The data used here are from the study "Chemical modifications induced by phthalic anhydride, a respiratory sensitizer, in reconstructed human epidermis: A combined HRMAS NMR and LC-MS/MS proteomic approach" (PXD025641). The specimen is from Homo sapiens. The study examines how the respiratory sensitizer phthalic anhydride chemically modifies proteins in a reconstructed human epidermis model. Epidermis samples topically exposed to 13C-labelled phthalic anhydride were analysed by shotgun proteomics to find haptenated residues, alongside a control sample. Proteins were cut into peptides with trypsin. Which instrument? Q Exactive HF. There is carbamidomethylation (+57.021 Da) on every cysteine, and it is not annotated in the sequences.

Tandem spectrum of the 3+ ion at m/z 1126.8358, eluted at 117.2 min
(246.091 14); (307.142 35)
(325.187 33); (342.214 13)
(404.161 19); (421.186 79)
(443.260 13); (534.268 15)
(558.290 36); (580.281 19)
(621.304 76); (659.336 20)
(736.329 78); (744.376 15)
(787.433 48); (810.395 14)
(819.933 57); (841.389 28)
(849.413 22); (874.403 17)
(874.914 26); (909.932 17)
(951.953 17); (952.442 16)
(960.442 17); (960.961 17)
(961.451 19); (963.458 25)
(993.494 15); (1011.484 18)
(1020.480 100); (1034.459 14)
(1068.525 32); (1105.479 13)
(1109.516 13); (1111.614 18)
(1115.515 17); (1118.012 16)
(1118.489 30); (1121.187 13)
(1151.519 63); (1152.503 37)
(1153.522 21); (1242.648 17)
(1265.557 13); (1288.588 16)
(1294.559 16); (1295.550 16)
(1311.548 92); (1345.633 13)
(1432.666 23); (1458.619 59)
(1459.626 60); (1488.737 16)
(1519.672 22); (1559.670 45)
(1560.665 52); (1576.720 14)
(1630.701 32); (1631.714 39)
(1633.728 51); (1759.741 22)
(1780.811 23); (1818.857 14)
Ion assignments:
246.091 int. MN
307.142 y2
325.187 b3-NH3
342.214 b3
404.161 y3-NH3
421.186 y3
443.260 b4
534.268 y4
558.290 b5
621.304 y5
659.336 b6
736.329 y6
744.376 b13²⁺
787.433 b7
849.413 y7
874.403 b15²⁺
909.932 b16²⁺
951.953 b17-NH3²⁺
963.458 y8
1020.480 y9
1105.479 b19-NH3²⁺
1111.614 b10
1151.519 y10
1242.648 b11
1311.548 y11
1458.619 y12
1459.626 y25-NH3²⁺
1559.670 y13
1560.665 y13 13C
1630.701 y14
1631.714 y14 13C
1759.741 y15
1818.857 b16
Candidate peptides:
#1 VNKTDTKPVQMMNMEATFCMGNIDSINCK with an M+1 precursor 0.55
#2 VNKTDTKPVQMMN[Deamidated]MEATFCMGNIDSINCK 0.30
From protein: Serpin B5 (SERPINB5, P36952)
Precursor neutral mass: 3377.486 Da (M+1 peak)